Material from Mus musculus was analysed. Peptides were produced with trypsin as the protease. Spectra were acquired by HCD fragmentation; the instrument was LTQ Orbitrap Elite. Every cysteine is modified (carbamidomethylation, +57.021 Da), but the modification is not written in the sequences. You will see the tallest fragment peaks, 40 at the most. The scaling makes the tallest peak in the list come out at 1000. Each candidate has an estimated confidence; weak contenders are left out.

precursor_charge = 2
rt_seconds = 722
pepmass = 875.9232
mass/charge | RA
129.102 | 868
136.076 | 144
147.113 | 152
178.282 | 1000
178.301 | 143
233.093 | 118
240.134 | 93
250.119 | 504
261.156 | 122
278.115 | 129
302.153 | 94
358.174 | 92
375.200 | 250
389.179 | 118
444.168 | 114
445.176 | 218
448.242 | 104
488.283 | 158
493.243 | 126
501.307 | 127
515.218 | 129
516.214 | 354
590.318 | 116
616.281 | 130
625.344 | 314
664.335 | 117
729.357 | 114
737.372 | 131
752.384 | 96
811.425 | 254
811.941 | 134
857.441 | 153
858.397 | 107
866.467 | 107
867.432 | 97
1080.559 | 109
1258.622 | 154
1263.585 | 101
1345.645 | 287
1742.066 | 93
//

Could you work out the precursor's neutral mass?
Neutral mass: 1749.832 Da; formula: (m/z − 1.00728) × 2.

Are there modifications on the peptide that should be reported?
None.

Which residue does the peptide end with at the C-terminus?
Lysine [K].

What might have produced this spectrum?
NYKSEEEFVHINNK
Match confidence: 99%

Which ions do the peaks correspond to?
129.10: y1-H2O; 136.08: Y immonium; 147.11: y1; 250.12: a2; 261.16: y2; 278.12: b2; 358.17: y3-NH3; 375.20: y3; 389.18: b3-NH3; 488.28: y4; 493.24: b4; 625.34: y5; 737.37: y12^2; 1258.62: y10; 1345.65: y11

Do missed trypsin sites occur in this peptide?
Cleavage did not occur after K3; the total is 1.

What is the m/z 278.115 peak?
m/z 278.115 is due to b2, that is, the first 2 residues (NY), charge 1+.

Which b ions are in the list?
b2 and b4.

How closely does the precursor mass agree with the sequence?
Calculated m/z 875.9234 implies an error of -0.2 ppm.